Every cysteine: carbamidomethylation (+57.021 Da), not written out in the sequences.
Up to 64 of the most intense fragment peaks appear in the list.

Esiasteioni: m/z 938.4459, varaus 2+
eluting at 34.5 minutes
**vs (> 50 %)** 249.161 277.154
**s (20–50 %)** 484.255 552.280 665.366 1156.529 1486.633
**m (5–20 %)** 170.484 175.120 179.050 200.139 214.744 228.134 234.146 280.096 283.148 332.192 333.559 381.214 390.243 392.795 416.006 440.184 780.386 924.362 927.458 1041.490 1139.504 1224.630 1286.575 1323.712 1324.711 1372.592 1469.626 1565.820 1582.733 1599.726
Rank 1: YILNSEDNFDLGNFSK
Certainty: 99%
PTMs: none
Formula: C84H122N20O29
Intensity explained: 66%
Precursor neutral mass: 1874.877 Da
Marked peaks: y2+ 234.146; y3+ 381.214; y5+ 552.280; y6+ 665.366; y7+ 780.386; y8+ 927.458; y9+ 1041.490; y10+ 1156.529; y12+ 1372.592; y13+ 1486.633; y14+ 1599.726; b2+ 277.154; b3+ 390.243; y10-NH3+ 1139.504; y13-NH3+ 1469.626; a2+ 249.161; int. LN-CO 200.139; int. LN 228.134

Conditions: The sample: organism: Plasmodium falciparum; strain: NF54; extract: streptavidin pull-down of biotinylated proteins; method: nanoLC-MS/MS Orbitrap Exploris 480 DDA positive mode. enzyme=trypsin. Fragment ions were generated by HCD.